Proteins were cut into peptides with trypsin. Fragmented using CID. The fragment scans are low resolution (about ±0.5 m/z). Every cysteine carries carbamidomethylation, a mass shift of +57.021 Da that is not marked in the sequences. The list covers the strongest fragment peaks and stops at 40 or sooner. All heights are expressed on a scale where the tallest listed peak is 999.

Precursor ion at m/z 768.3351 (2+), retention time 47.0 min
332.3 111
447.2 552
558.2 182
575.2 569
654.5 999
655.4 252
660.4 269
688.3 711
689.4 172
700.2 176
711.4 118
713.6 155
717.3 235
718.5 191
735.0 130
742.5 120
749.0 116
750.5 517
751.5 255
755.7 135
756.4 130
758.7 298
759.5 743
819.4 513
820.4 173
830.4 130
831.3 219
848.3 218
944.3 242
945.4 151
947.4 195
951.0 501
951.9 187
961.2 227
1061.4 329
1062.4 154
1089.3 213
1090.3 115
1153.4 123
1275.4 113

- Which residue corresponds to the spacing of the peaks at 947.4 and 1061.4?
  Here the gap is 114.0, a match for asparagine (N) with its residue mass of 114.0.

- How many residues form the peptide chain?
  The peptide has 13 residues.

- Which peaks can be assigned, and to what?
  y(4) = 447.2; y(5) +Q = 575.2; y(6) +L = 688.3; y(7) +M = 819.4; y(8) +Q = 947.4; y(9) +N = 1061.4; y(11)^2 +EE = 660.4; b(6) = 717.3; b(7) +M = 848.3; b(8) +L = 961.2; b(9) +Q = 1089.3; b(11) +DA = 1275.4; y(5)-17 = 558.2; b(6)-17 = 700.2; b(7)-17 = 831.3; b(8)-17 = 944.3; parent-18^2 = 759.5; y(6)+i = 689.4; y(7)+i = 820.4; b(8)-17+i = 945.4; y(9)+i = 1062.4; b(9)+i = 1090.3

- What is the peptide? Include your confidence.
  SEEENQMLQDANK
Est. probability: 99%

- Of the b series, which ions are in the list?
  b6, b7, b8, b9 and b11.